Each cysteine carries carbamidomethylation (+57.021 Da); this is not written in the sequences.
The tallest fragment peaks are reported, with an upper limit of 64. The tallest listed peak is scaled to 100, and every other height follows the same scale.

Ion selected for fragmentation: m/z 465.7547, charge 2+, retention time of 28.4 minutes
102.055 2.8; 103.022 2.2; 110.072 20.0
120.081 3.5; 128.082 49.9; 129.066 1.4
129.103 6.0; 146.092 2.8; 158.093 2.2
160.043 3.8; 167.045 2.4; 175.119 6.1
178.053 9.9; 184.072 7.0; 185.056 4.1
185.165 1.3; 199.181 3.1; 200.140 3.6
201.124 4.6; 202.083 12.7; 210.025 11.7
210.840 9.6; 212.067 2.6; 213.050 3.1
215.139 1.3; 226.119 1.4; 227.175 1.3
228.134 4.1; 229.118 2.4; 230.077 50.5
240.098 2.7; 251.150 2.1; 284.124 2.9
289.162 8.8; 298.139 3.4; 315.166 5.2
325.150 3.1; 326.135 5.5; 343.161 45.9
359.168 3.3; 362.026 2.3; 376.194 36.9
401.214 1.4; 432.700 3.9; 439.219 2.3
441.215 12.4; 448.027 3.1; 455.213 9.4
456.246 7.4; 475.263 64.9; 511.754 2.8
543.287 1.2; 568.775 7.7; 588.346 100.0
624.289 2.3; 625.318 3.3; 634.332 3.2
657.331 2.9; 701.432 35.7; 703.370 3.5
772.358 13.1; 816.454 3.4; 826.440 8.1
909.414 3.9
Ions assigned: 158.093 [y1-NH3] | 175.119 [y1] | 199.181 [int(IL-CO)] | 201.124 [int(DI-CO)] | 202.083 [a2] | 212.067 [b2-H2O] | 213.050 [b2-NH3] | 227.175 [int(IL)] | 229.118 [int(DI)] | 230.077 [b2] | 289.162 [y3] | 315.166 [a3] | 325.150 [b3-H2O] | 326.135 [b3-NH3] | 343.161 [b3] | 359.168 [y4-NH3] | 376.194 [y4] | 439.219 [b4-NH3] | 456.246 [b4] | 475.263 [y5] | 588.346 [y6] | 625.318 [b6-NH3] | 701.432 [y7] | 816.454 [y8]
Leading candidate: NDILVSGGR (0.99)
Chemical formula: C38H67N13O14; Error: +1.9 ppm; Intensity explained: 63%; Bond coverage: 7 of 8; Organism: Homo sapiens; Observed mass: 929.495 Da; Order not fixed by the main ion series: none

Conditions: Sample species: Homo sapiens. Cleavage enzyme: trypsin. Fragmentation type: HCD.